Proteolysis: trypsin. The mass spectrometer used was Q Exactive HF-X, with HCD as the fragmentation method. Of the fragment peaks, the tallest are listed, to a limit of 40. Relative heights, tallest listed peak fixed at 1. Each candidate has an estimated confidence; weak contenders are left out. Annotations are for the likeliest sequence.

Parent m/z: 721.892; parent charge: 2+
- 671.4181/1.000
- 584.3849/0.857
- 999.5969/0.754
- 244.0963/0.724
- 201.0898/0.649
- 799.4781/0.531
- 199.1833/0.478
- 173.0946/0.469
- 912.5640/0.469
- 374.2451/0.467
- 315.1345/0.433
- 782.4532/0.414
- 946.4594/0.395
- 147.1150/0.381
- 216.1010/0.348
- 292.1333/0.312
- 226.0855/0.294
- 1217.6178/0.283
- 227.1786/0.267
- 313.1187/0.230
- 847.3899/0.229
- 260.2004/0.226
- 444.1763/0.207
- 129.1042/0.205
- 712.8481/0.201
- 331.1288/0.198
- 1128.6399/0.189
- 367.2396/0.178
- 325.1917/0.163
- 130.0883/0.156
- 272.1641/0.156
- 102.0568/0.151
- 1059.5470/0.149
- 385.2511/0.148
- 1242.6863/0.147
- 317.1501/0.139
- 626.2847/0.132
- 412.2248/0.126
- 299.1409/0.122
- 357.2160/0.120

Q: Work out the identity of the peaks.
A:
147.1150: y1 +K
260.2004: y2 +L
374.2451: y3 +N
584.3849: y5 +PI
671.4181: y6 +S
799.4781: y7 +Q
912.5640: y8 +L
999.5969: y9 +S
1128.6399: y10 +E
1242.6863: y11 +N
201.0898: b2 +AE
315.1345: b3 +N
444.1763: b4 +E
129.1042: y1-18
130.0883: y1-17
357.2160: y3-17
782.4532: y7-17
626.2847: b6-18
173.0946: a2
216.1010: int QS
226.0855: int EN-18
244.0963: int EN
313.1187: int NES-18
325.1917: int PIN
331.1288: int NES
412.2248: int SPIN
102.0568: imm(E)

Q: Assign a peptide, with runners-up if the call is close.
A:
1. AENESLQSPINLK, fairly high, 90%
Probable second peptide in the scan: LLSAIVEQQADEK/2 at m/z 722.40, with b2 227.1786, b4 385.2511, y7 847.3899, y8 946.4594, y9 1059.5470, y11 1217.6178